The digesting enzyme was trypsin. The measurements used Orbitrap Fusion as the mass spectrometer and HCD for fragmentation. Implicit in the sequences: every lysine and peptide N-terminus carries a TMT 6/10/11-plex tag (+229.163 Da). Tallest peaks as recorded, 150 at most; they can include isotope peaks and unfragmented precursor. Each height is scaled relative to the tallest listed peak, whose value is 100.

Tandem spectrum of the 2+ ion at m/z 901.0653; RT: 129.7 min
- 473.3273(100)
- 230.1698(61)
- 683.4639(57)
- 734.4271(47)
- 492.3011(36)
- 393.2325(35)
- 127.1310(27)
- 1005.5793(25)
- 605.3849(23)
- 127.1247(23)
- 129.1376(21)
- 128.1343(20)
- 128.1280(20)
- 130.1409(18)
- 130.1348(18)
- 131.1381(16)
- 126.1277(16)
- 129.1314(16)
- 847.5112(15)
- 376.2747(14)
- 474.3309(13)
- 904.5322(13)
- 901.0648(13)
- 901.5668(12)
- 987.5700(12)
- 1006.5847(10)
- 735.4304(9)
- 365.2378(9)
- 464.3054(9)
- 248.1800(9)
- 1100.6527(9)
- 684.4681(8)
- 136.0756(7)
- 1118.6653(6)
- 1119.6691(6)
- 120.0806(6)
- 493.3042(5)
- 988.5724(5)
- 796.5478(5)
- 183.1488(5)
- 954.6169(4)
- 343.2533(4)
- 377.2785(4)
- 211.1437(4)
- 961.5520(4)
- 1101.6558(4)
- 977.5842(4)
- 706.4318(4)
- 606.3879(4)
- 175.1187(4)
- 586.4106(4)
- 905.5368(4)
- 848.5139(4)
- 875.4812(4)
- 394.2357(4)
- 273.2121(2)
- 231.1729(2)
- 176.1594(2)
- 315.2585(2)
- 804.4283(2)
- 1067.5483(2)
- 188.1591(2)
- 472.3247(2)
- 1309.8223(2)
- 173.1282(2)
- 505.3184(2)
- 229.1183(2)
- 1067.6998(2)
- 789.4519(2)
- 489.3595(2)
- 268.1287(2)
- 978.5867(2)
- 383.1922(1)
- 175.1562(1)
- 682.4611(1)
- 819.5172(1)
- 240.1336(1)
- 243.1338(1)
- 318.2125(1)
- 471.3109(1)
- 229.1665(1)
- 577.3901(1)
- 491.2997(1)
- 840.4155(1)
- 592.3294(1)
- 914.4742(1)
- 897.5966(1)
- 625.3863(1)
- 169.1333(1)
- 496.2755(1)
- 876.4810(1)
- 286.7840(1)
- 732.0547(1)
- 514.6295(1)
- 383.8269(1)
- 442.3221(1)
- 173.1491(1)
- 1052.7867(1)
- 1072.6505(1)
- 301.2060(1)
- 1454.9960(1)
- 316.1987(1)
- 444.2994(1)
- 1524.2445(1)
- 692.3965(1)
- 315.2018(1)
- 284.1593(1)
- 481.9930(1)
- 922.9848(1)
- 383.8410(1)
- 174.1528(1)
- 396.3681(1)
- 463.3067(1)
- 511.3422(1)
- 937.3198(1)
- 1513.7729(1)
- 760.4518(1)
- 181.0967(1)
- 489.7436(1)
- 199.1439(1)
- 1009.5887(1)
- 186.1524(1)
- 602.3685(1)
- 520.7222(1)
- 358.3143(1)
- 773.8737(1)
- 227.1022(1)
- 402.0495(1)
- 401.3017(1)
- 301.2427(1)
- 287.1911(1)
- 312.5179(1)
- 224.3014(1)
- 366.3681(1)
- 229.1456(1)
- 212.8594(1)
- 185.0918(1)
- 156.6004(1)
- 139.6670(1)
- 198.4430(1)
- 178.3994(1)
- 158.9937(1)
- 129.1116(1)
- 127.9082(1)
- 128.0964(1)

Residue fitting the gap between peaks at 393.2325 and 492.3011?
Observed 99.0686, residue mass 99.0684, matched to valine (V).

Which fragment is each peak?
473.3273 y2
230.1698 whole tag
683.4639 y4
734.4271 b4
492.3011 b2
393.2325 b1
127.1310 reporter ion
1005.5793 b7
605.3849 b3
127.1247 reporter ion
129.1376 reporter ion
128.1343 reporter ion
128.1280 reporter ion
130.1409 reporter ion
130.1348 reporter ion
131.1381 reporter ion
126.1277 reporter ion
129.1314 reporter ion
847.5112 b5
376.2747 y1
474.3309 y2 13C
904.5322 b6
901.0648 parent^2+
901.5668 parent^2+ 13C
987.5700 b7-H2O
1006.5847 b7 13C
735.4304 b4 13C
365.2378 a1
464.3054 a2
1100.6527 b8-H2O
684.4681 y4 13C
136.0756 immonium Y
1118.6653 b8
1119.6691 b8 13C
493.3042 b2 13C
988.5724 b7-H2O 13C
796.5478 y5
183.1488 int. IP-CO
954.6169 y7
377.2785 y1 13C
211.1437 int. IP
1101.6558 b8-H2O 13C
977.5842 a7
706.4318 a4
606.3879 b3 13C
586.4106 y3
905.5368 b6 13C
848.5139 b5 13C
394.2357 b1 13C
231.1729 whole tag 13C
1309.8223 y10
1067.6998 y8
978.5867 a7 13C
819.5172 a5
243.1338 int. IE
577.3901 a3
897.5966 y6

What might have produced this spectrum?
YVIELGTIPLPK
Match confidence: almost certain, 99%
Next best: none

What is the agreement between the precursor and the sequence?
The calculated value is m/z 901.0656, and the resulting error is -0.3 ppm.

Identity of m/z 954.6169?
Ion y7 is the peak at m/z 954.6169: the last 7 residues (GTIPLPK), charge 1+.

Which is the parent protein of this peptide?
NADP-dependent oxidoreductase domain-containing protein (Ar6, Q9VZK8), residues 253 to 264.

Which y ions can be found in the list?
y1, y2, y3, y4, y5, y6, y7, y8 and y10.